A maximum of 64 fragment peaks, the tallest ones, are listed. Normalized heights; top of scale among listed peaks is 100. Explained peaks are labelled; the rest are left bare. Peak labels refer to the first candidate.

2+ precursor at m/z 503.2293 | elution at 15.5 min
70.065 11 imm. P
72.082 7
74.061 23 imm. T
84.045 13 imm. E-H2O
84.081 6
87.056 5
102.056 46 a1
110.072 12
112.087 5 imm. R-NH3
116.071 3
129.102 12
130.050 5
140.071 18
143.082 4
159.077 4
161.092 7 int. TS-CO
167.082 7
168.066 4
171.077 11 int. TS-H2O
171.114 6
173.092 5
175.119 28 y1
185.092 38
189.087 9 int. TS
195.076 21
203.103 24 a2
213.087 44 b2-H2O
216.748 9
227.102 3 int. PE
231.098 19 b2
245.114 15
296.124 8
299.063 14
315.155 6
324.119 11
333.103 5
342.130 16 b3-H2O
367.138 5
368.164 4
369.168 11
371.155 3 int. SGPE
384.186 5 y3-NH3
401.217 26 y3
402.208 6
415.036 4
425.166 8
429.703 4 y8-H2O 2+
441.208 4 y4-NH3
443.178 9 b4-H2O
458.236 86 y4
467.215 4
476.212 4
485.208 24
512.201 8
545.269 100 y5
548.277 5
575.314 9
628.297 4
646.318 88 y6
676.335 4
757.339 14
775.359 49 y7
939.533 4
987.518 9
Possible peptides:
* ETETSGPER | confident, 99%
PTMs: none
Chemical formula: C39H64N12O19
Calculated mass: 1004.4411 Da
Matched intensity: 64%
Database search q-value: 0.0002
Species: Homo sapiens
Precursor neutral mass: 1004.444 Da
Order not fixed by the main ion series: E1-T2, P7-E8

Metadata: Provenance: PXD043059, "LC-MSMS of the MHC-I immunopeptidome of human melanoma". This one is from Homo sapiens. Sample conditions: extract: MHC class I immunoprecipitated peptides. Peptides analyzed as is, no protease digest. Instrument | orbitrap.